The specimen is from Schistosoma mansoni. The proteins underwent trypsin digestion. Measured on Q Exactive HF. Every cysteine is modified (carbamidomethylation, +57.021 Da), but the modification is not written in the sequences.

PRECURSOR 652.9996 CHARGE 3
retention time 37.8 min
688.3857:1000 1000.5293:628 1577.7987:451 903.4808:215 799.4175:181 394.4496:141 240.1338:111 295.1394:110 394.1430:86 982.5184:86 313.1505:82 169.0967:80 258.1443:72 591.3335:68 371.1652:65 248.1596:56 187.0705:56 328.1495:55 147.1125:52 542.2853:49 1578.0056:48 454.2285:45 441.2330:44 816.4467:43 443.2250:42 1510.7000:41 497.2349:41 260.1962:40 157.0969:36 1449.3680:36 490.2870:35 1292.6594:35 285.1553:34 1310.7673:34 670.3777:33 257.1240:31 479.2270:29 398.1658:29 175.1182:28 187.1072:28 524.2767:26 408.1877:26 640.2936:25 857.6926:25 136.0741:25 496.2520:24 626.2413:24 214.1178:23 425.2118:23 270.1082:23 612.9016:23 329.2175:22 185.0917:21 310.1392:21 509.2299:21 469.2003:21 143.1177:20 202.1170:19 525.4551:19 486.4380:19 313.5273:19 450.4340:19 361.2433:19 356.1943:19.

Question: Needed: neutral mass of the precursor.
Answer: Mass (neutral) 1955.977 Da, computed as (m/z − 1.00728) × 3.

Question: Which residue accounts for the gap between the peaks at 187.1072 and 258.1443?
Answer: gap=71.0371; residue=alanine (A); residue mass=71.0371

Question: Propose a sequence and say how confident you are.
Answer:
- VSAVNAAGTGEPSQPTELTK (confidence 99%)

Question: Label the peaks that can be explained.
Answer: 147.1125 is y1, 157.0969 is int. PS-CO, 169.0967 is b2-H2O, 185.0917 is int. PS, 187.0705 is int. GE, 187.1072 is b2, 214.1178 is int. VN, 240.1338 is b3-H2O, 248.1596 is y2, 257.1240 is int. NAA, 258.1443 is b3, 285.1553 is int. AVN, 295.1394 is int. PSQ-H2O, 310.1392 is int. PTE-H2O, 313.1505 is int. PSQ, 328.1495 is int. PTE, 356.1943 is int. AVNA, 361.2433 is y3, 441.2330 is int. PTEL, 454.2285 is b5-NH3, 490.2870 is y4, 524.2767 is b6-H2O, 591.3335 is y5, 640.2936 is int. PSQPTE, 670.3777 is y6-H2O, 688.3857 is y6, 799.4175 is y7-NH3, 816.4467 is y7, 903.4808 is y8, 982.5184 is y9-H2O, 1000.5293 is y9